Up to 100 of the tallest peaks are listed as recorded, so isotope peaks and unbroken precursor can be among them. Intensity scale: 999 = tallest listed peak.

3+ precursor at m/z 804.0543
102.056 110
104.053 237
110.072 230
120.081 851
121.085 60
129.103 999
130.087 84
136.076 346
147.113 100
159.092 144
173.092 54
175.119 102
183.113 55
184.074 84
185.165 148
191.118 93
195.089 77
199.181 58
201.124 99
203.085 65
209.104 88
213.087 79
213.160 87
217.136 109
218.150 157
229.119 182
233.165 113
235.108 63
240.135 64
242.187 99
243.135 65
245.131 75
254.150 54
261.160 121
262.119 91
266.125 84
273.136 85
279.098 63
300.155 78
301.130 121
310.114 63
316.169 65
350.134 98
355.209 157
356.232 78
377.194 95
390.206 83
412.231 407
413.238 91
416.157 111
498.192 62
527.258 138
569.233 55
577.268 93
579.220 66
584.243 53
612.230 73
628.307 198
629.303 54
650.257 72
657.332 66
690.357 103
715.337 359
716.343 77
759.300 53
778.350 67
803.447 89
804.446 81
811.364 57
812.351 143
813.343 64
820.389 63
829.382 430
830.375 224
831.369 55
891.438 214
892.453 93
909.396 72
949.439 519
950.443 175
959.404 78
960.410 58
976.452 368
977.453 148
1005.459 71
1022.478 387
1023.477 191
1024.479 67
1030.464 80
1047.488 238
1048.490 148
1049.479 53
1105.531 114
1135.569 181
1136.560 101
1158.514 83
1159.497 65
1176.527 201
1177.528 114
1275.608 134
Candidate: IKNWDYAMLVEAFNSTDGHAK
Assignment confidence: confident
Precursor mass error: -0.5 ppm
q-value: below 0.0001
Source protein: Pyruvate decarboxylase (cfp, P33287)
Residues: 488-508
Taxon: Neurospora crassa
Residues the ladder does not order: I1-K2, W4-D5, Y6-A7
Annotation:
129.103	y1-H2O
120.081	imm(F)
829.382	y8
412.231	y4
1022.478	b8
976.452	y9
715.337	y7
136.076	imm(Y)
1047.488	y10
104.053	imm(M)
110.072	imm(H)
891.438	b7
1176.527	y11
628.307	y6
1023.477	b8 M+1
229.119	int. VE
1135.569	b9
355.209	y3
218.150	y2
1048.490	y10 M+1
977.453	y9 M+1
185.165	int. LV-CO
159.092	imm(W)
812.351	y8-NH3
527.258	y5
1275.608	y12
301.130	int. NW
1177.528	y11 M+1
416.157	int. NWD
102.056	imm(E)
217.136	int. ML-CO
147.113	y1
201.124	y2-NH3
242.187	b2
350.134	int. DYA
413.238	int. LVEA
262.119	int. FN
209.104	int. HA
213.160	int. LV
273.136	int. NW-CO
130.087	y1-NH3
266.125	int. GHA
1158.514	y11-H2O
1030.464	y10-NH3
356.232	b3
300.155	int. VEA
716.343	y7 M+1
195.089	int. GH
245.131	int. ML
1005.459	b8-NH3
1024.479	b8 M+2
579.220	int. NWDY
657.332	b5
203.085	int. AM
316.169	int. AML
1159.497	y11-NH3
235.108	int. YA
279.098	int. DY
310.114	int. DGH
121.085	imm(F) M+1
811.364	y8-H2O

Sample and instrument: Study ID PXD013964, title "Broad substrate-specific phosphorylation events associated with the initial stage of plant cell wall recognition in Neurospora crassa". The specimen is from Neurospora crassa. Conditions of this sample: strain: FGSC 2489; genotype: wild type; medium: Vogel's salts, pre-grown on 2% sucrose; treatment: D-galacturonic acid + L-rhamnose; dose: 1 mM each; time: 2 minute. Protein cleavage by trypsin. Spectra from Q Exactive.